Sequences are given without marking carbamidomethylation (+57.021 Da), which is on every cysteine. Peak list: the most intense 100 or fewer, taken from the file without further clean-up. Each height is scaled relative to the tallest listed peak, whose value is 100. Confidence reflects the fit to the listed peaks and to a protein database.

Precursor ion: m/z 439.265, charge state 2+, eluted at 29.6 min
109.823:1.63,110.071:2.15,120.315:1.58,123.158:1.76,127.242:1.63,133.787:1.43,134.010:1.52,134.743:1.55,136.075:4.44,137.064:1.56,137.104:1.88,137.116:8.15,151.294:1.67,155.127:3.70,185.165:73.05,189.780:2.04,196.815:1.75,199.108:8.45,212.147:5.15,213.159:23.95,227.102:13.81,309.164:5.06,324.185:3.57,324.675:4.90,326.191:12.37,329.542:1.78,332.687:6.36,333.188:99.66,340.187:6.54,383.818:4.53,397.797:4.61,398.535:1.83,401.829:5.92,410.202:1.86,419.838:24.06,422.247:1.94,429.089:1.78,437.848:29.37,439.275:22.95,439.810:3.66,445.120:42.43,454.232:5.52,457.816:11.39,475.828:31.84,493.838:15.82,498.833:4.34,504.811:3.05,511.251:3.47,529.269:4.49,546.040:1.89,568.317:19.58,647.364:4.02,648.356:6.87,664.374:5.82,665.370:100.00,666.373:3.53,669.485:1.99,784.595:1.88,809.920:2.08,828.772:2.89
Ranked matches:
1. VLPELNGK[Label:13C(6)15N(2)] (99%)
Mods: a heavy SILAC label on K8; Matched intensity: 60%; Backbone bonds with an ion: 5 of 7; Species: Escherichia coli; Precursor neutral mass: 876.515 Da
Explained peaks:
155.127	y1
212.147	y2
326.191	y3
568.317	y5
665.370	y6
333.188	y6 2+
213.159	b2
137.116	y1-H2O
309.164	y3-NH3
422.247	y4-NH3
647.364	y6-H2O
324.185	y6-H2O 2+
324.675	y6-NH3 2+
185.165	a2
199.108	internal-PE-CO
227.102	internal-PE
340.187	internal-LPE
454.232	internal-PELN
511.251	internal-PELNG
666.373	y6 13C

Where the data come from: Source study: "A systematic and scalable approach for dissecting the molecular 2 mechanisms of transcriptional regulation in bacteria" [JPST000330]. Species: Escherichia coli. Digestion enzyme: trypsin. Instrument used: LTQ Orbitrap Elite. Fragmentation used: HCD.